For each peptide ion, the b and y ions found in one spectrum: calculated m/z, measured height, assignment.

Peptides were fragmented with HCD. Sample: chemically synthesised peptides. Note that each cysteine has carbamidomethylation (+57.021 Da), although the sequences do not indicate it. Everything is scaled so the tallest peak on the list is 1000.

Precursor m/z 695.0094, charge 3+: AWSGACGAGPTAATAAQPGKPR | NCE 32
picco 175.12: 57 (y1)
picco 258.12: 641 (b2)
picco 272.17: 365 (y2)
picco 277.67: 82 (y5(2+))
picco 345.16: 85 (b3)
picco 377.22: 18 (y7(2+))
picco 400.27: 20 (y3)
picco 402.18: 37 (b4)
picco 457.29: 42 (y4)
picco 473.21: 97 (b5)
picco 498.78: 29 (y10(2+))
picco 534.30: 33 (y11(2+))
picco 554.34: 1000 (y5)
picco 633.24: 33 (b6)
picco 633.35: 178 (y13(2+))
picco 661.86: 346 (y14(2+))
picco 682.40: 213 (y6)
picco 697.38: 110 (y15(2+))
picco 725.89: 308 (y16(2+))
picco 753.44: 285 (y7)
picco 805.91: 239 (y17(2+))
picco 824.47: 238 (y8)
picco 841.43: 78 (y18(2+))
picco 869.94: 134 (y19(2+))
picco 913.45: 343 (y20(2+))
picco 925.52: 294 (y9)
picco 996.56: 259 (y10)
picco 1067.60: 103 (y11)
picco 1265.70: 125 (y13)
picco 1322.72: 137 (y14)

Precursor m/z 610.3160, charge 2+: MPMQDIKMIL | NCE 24
picco 132.10: 260 (y1)
picco 229.10: 242 (b2)
picco 245.19: 499 (y2)
picco 360.14: 243 (b3)
picco 376.23: 102 (y3)
picco 422.71: 76 (b7(2+))
picco 488.23: 752 (b8(2+))
picco 496.27: 253 (y8(2+))
picco 504.32: 193 (y4)
picco 603.23: 300 (b5)
picco 617.41: 182 (y5)
picco 716.31: 542 (b6)
picco 732.43: 264 (y6)
picco 844.41: 506 (b7)
picco 860.49: 293 (y7)
picco 975.45: 1000 (b8)
picco 991.53: 470 (y8)
picco 1088.58: 618 (y9)

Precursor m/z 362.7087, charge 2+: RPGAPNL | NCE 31
picco 132.10: 151 (y1)
picco 191.61: 3 (b4(2+))
picco 240.14: 42 (b5(2+))
picco 246.14: 19 (y2)
picco 254.16: 78 (b2)
picco 311.18: 74 (b3)
picco 343.20: 34 (y3)
picco 382.22: 1000 (b4)
picco 479.27: 12 (b5)
picco 593.32: 324 (b6)

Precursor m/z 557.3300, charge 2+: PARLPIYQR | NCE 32
picco 169.10: 169 (b2)
picco 175.12: 946 (y1)
picco 268.17: 89 (b5(2+))
picco 303.18: 48 (y2)
picco 324.71: 43 (b6(2+))
picco 325.20: 476 (b3)
picco 406.24: 47 (b7(2+))
picco 438.28: 146 (b4)
picco 466.24: 58 (y3)
picco 470.27: 85 (b8(2+))
picco 473.29: 137 (y7(2+))
picco 508.80: 122 (y8(2+))
picco 648.42: 411 (b6)
picco 676.38: 1000 (y5)
picco 789.46: 513 (y6)
picco 811.48: 295 (b7)
picco 939.54: 327 (b8)

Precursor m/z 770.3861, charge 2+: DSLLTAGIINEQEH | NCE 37
picco 156.08: 1000 (y1)
picco 203.07: 399 (b2)
picco 285.12: 297 (y2)
picco 316.15: 643 (b3)
picco 413.18: 255 (y3)
picco 429.23: 144 (b4)
picco 530.28: 90 (b5)
picco 542.22: 232 (y4)
picco 656.26: 553 (y5)
picco 658.34: 55 (b7)
picco 769.35: 450 (y6)
picco 882.43: 95 (y7)
picco 939.45: 380 (y8)
picco 1010.49: 196 (y9)
picco 1111.54: 257 (y10)
picco 1224.62: 37 (y11)